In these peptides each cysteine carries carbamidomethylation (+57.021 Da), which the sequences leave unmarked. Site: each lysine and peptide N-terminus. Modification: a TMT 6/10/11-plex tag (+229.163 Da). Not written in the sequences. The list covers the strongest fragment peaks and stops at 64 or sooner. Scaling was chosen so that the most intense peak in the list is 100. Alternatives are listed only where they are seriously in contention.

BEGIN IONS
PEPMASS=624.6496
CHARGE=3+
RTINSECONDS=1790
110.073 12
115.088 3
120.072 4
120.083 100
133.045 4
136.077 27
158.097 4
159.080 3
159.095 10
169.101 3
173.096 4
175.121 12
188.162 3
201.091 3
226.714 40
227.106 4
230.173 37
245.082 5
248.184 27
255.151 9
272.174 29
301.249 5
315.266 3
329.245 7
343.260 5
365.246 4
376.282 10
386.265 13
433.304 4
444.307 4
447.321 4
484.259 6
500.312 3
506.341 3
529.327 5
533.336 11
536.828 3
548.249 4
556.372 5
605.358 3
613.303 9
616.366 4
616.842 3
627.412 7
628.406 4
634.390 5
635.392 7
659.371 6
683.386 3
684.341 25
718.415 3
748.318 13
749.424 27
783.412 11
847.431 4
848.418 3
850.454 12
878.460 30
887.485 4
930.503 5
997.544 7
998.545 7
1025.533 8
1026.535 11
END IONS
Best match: VGFTDEFVAEM[Oxidation]EPR (prob. 99%)
Error: +15.8 ppm
Matched intensity: 62%
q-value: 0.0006
Precursor neutral mass: 1870.927 Da
Order taken from the database: A9-E10, M11-E12
Peak assignments: 120.083 (imm F); 158.097 (y1-NH3); 173.096 (internal-AE-CO); 175.121 (y1); 201.091 (internal-AE); 227.106 (internal-EP); 230.173 (cleaved tag); 245.082 (internal-DE); 255.151 (y2-NH3); 272.174 (y2); 301.249 (a1); 329.245 (b1); 386.265 (b2); 484.259 (y4-CH4SO); 533.336 (b3); 548.249 (y4); 613.303 (y5-CH4SO); 616.366 (b4-H2O); 634.390 (b4); 684.341 (y6-CH4SO); 748.318 (y6); 749.424 (b5); 783.412 (y7-CH4SO); 847.431 (y7); 850.454 (a6); 878.460 (b6); 997.544 (a7); 998.545 (a7 iso1); 1025.533 (b7)

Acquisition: The biological source of the sample is Arabidopsis thaliana. The sample: material: whole seedlings. The proteins underwent trypsin digestion. The mass spectrometer used was Q Exactive, with HCD as the fragmentation method.